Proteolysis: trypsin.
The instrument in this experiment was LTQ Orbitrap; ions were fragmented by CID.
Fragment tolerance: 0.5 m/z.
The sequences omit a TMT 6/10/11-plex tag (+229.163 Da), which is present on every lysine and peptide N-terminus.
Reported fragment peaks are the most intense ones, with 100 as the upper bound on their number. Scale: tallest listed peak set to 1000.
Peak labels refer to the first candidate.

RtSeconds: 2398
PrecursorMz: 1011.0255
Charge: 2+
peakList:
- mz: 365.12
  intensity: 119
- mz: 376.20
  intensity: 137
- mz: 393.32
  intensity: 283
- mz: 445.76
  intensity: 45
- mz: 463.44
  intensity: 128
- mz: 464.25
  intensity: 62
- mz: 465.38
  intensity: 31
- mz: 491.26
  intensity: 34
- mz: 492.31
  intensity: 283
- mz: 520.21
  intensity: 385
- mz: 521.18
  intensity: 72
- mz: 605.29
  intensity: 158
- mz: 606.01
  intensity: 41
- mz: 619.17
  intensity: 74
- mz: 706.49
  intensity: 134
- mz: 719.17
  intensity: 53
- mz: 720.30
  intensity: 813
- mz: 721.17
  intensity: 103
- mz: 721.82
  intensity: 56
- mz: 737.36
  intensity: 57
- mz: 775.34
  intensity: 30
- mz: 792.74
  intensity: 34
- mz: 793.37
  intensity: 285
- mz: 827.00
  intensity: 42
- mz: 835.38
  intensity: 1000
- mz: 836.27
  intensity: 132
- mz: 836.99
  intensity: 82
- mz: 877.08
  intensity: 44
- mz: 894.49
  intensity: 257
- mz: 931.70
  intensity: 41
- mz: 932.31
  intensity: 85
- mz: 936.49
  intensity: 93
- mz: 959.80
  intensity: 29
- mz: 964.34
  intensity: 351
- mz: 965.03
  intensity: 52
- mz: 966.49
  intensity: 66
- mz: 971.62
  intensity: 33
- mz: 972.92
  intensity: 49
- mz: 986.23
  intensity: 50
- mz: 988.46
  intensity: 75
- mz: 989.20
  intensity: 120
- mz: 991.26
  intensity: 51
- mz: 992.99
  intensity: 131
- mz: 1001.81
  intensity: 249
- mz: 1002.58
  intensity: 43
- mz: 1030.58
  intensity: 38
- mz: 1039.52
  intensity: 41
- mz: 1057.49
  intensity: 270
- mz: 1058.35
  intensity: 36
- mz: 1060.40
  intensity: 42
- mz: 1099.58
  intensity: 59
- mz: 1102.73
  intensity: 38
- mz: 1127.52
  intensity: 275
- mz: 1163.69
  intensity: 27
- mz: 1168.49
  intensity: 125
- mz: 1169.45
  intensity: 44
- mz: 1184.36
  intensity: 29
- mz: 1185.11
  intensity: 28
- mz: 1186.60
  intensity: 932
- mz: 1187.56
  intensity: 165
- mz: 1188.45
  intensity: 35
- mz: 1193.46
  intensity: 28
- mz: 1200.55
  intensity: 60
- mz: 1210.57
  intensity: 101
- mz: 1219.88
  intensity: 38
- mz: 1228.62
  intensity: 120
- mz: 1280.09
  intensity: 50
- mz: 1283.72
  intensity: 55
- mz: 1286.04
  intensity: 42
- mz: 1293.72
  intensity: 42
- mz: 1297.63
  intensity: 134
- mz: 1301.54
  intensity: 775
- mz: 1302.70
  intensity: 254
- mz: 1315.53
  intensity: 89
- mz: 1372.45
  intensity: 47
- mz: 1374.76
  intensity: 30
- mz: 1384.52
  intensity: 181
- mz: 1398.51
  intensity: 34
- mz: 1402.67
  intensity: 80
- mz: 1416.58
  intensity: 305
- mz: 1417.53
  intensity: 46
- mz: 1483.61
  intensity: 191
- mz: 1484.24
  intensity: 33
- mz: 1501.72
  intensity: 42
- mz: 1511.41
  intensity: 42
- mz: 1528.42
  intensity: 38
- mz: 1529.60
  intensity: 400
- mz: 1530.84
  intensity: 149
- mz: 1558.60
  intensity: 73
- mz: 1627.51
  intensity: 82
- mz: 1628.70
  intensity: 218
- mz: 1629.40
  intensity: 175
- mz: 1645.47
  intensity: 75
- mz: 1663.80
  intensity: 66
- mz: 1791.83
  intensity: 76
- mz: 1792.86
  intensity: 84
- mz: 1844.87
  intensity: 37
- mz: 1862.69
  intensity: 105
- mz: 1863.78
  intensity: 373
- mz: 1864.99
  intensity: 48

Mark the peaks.
y1 +K 376.20; y3 +GS 520.21; y4 +V 619.17; y5 +S 706.49; y6 +S 793.37; y7 +T 894.49; y8 +Y 1057.49; y9 +E 1186.60; y10 +D 1301.54; y11 +D 1416.58; y12 +L 1529.60; y13 +V 1628.70; b1 +Y 393.32; b2 +V 492.31; b3 +L 605.29; b4 +D 720.30; b5 +D 835.38; b6 +E 964.34; b7 +Y 1127.52; b8 +T 1228.62; b9 +S 1315.53; b10 +S 1402.67; b11 +V 1501.72; b12 +G 1558.60; y6-H2O 775.34; y8-H2O 1039.52; y9-H2O 1168.49; y11-H2O 1398.51; b8-H2O 1210.57; b9-H2O 1297.63; b10-H2O 1384.52; b11-H2O 1483.61; a1 365.12; a6 936.49; a8 1200.55; p-H2O++ 1001.81; y3 isotope 521.18; b4 isotope 721.17; b5 isotope 836.27; y8 isotope 1058.35; y9 isotope 1187.56; y10 isotope 1302.70; y11 isotope 1417.53

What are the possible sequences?
YVLDDEYTSSVGSK
Assignment confidence: 99%
Runners-up: none